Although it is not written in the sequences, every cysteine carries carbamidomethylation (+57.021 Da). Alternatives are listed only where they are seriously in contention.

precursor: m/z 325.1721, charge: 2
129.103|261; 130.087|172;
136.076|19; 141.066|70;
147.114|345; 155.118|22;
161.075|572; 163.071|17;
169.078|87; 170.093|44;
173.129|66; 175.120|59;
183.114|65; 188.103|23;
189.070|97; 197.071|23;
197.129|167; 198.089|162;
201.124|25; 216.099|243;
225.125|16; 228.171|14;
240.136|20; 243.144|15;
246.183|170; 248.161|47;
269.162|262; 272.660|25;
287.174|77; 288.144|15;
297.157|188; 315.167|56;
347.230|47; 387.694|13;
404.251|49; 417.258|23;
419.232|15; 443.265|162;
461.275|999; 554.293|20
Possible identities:
#1 GMGGTVK (0.99)
PTMs: none
Calculated monoisotopic mass: 648.3265 Da
Matched intensity: 74%
Cleavages seen: 5 of 6
Order not fixed by the main ion series: G1-M2
Interpreted peaks: 129.103: y1-H2O; 130.087: y1-NH3; 147.114: y1; 161.075: a2; 173.129: internal-TV-CO; 183.114: internal-TV-H2O; 189.070: b2; 198.089: internal-GGT-H2O; 201.124: internal-TV; 216.099: internal-GGT; 228.171: y2-H2O; 246.183: y2; 288.144: y6-NH3 2+; 315.167: internal-GGTV; 347.230: y3; 404.251: y4; 443.265: y5-H2O; 461.275: y5

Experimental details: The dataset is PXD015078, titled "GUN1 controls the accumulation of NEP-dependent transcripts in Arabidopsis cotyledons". Derived from Arabidopsis thaliana. Sample conditions: strain: Col-0; genotype: wild type; material: seedlings (cotyledons); treatment: lincomycin; time: 6 days after sowing; extract: soluble protein fraction. The digestion used trypsin. The spectra were recorded on Q Exactive.